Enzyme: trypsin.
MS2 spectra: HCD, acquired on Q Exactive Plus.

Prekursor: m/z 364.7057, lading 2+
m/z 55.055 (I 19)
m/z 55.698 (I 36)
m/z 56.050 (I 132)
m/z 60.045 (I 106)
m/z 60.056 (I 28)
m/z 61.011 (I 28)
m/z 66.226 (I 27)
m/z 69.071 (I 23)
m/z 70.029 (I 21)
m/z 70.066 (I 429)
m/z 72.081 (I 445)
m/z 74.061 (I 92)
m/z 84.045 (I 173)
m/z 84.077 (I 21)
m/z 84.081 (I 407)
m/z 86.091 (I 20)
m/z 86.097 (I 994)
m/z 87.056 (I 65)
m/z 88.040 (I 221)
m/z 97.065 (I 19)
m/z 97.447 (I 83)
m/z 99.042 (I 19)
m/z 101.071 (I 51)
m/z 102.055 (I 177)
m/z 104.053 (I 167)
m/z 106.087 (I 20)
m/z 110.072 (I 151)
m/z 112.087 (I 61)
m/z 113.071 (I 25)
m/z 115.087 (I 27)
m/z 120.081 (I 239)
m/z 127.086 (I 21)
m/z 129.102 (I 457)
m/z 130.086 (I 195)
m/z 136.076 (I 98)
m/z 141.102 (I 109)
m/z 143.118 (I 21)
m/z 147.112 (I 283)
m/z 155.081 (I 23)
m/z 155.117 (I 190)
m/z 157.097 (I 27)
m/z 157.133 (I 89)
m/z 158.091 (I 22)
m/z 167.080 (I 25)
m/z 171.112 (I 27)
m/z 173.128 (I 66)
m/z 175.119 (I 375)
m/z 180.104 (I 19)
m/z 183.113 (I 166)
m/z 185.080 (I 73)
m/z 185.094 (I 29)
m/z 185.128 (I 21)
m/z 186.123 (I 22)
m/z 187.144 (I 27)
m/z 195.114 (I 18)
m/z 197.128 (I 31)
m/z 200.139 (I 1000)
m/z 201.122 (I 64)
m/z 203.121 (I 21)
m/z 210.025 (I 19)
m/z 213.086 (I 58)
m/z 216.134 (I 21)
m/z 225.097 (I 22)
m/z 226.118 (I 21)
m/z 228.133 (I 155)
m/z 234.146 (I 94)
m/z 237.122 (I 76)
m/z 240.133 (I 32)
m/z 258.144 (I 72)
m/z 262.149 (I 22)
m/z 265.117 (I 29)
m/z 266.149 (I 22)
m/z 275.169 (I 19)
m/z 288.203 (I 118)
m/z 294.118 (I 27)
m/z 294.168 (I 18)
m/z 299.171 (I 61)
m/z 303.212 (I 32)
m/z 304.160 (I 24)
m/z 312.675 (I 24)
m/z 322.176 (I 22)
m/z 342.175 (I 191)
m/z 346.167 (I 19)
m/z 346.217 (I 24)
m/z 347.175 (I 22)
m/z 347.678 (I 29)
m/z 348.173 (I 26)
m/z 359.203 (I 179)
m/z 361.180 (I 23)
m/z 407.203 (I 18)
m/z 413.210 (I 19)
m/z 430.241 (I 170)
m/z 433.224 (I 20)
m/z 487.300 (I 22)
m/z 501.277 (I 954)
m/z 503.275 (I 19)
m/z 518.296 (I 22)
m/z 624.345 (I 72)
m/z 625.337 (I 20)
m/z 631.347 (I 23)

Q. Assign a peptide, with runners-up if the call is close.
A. [+43.0058]-LAAAPSR
Estimated confidence: high

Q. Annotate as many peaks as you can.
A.
175.119 y1
262.149 y2
359.203 y3
430.241 y4
501.277 y5
157.097 b1
228.133 b2
299.171 b3
158.091 y1-NH3
342.175 y3-NH3
413.210 y4-NH3
129.102 a1
200.139 a2
167.080 internal PS-H2O
185.094 internal PS
240.133 internal AAP
60.045 immonium S
70.066 immonium P
86.097 immonium L/I
112.087 immonium R-NH3

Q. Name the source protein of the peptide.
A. A-type voltage-gated potassium channel KCND2 (Kcnd2, Q9Z0V2), residues 248 to 254.

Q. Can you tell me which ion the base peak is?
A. At m/z 200.139 the ion is a2, which denotes the first 2 residues (LA), charge 1+, minus CO.

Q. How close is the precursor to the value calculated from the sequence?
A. We calculate m/z 364.7061, so the error is -1.2 ppm.

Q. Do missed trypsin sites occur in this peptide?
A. There are none.